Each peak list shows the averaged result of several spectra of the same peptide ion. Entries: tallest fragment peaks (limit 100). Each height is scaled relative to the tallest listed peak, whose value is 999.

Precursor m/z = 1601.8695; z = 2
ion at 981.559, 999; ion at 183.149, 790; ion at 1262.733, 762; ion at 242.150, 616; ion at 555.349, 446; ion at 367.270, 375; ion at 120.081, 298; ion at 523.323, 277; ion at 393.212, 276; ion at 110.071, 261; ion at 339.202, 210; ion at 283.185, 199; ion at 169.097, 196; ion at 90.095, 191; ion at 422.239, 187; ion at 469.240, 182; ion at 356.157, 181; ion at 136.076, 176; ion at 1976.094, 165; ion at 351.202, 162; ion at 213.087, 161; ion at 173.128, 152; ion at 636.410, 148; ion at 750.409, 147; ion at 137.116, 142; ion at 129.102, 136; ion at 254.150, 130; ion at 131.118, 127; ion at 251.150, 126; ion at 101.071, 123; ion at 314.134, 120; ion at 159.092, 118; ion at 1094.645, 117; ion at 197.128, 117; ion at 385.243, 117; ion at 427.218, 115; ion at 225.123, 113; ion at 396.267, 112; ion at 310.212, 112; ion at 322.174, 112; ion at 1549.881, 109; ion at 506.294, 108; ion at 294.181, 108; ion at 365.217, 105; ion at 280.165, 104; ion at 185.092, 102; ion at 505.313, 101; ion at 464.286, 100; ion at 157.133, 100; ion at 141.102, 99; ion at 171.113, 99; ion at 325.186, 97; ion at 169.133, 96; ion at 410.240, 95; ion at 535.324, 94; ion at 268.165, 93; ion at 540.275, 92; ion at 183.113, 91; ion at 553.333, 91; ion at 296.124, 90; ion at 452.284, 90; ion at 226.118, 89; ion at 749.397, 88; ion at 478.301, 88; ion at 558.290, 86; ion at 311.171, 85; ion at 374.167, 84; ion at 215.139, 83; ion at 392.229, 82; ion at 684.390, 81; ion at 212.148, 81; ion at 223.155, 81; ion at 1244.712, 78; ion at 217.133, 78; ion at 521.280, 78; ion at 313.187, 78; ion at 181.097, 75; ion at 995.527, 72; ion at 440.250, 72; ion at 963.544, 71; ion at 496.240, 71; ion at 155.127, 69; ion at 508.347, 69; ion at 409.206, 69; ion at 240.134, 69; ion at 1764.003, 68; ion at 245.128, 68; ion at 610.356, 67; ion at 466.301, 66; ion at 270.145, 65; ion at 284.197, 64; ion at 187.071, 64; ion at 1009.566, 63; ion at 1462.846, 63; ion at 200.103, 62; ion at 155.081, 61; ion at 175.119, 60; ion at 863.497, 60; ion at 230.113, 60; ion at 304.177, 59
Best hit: QPIAISASGALPDT[GG]LSSLPALPSLEGLTVR[GG]
P(correct): 60%
Ions assigned:
b2	226.12
b3	339.20
b4	410.24
b5	523.32
b6	610.36
b11	1009.57
b3-NH3	322.17
b4-H2O	392.23
b4-NH3	393.21
b5-H2O	505.31
b5-NH3	506.29
b8-H2O	750.41
a1	101.07
a11	981.56

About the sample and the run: Material from Escherichia coli was analysed. Spectra were acquired by HCD fragmentation.